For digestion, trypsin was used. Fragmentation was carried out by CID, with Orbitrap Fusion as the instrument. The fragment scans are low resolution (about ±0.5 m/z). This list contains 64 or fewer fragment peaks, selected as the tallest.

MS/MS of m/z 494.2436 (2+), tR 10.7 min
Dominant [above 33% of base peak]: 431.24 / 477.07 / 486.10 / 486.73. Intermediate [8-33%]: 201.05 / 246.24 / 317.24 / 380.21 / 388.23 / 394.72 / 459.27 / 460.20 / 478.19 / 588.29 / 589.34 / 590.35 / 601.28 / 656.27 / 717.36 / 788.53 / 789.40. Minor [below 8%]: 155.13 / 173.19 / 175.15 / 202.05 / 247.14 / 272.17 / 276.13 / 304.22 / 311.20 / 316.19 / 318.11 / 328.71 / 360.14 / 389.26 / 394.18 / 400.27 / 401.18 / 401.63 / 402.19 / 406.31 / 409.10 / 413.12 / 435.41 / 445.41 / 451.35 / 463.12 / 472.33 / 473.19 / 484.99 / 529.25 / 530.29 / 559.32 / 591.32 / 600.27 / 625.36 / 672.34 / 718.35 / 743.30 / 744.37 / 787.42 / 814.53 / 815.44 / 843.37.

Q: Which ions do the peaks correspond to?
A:
175.15 y(1) +R
246.24 y(2) +A
317.24 y(3) +A
388.23 y(4) +A
459.27 y(5) +A
588.29 y(6) +E
787.42 y(8) +AQ
201.05 b(2) +AE
272.17 b(3) +A
400.27 b(4) +Q
529.25 b(5) +E
600.27 b(6) +A
173.19 a(2)
486.10 parent-NH3++

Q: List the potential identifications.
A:
1. AEAQEAAAAR [near certain, 99%]

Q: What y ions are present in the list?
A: y1, y2, y3, y4, y5, y6 and y8.

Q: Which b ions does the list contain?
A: b2, b3, b4, b5 and b6.

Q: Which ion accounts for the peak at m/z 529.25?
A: m/z 529.25 is b(5): the first 5 residues (AEAQE), charge 1+.